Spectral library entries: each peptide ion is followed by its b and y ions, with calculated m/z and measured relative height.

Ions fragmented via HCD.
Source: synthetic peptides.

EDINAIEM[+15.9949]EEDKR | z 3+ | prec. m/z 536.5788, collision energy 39
175.1190; 67.0 <y1>
245.0768; 21.0 <b2>
303.2139; 100.0 <y2>
412.1844; 7.0 <y6++>
418.2408; 12.0 <y3>
476.7057; 11.0 <y7++>
533.2477; 7.0 <y8++>
547.2834; 16.0 <y4>
625.7877; 1.0 <y10++>
676.3260; 27.0 <y5>
785.3676; 2.0 <b7>
823.3615; 18.0 <y6>
952.4041; 23.0 <y7>
1065.4882; 4.0 <y8>

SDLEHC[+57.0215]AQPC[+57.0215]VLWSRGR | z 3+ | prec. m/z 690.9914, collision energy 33
175.1190; 3.0 <y1>
203.0663; 10.0 <b2>
232.1404; 2.0 <y2>
316.1503; 11.0 <b3>
331.1801; 2.0 <y5++>
387.7221; 3.0 <y6++>
437.2563; 2.0 <y7++>
445.1929; 2.0 <b4>
471.1927; 2.0 <b8++>
475.2736; 2.0 <y4>
517.2716; 2.0 <y8++>
565.7980; 33.0 <y9++>
582.2518; 10.0 <b5>
629.8273; 11.0 <y10++>
661.3528; 5.0 <y5>
665.3459; 49.0 <y11++>
742.2825; 5.0 <b6>
745.3612; 100.0 <y12++>
774.4370; 3.0 <y6>
813.3196; 4.0 <b7>
813.8906; 70.0 <y13++>
873.5054; 1.0 <y7>
878.4119; 26.0 <y14++>
934.9540; 4.0 <y15++>
941.3782; 11.0 <b8>
992.4675; 2.0 <y16++>
1130.5887; 4.0 <y9>

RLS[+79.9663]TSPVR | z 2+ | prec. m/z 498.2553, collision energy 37
175.1190; 59.0 <y1>
270.1924; 9.0 <b2>
280.1635; 1.0 <y5++>
371.2401; 9.0 <y3>
458.2722; 100.0 <y4>
559.3198; 16.0 <y5>
625.2705; 3.0 <b5>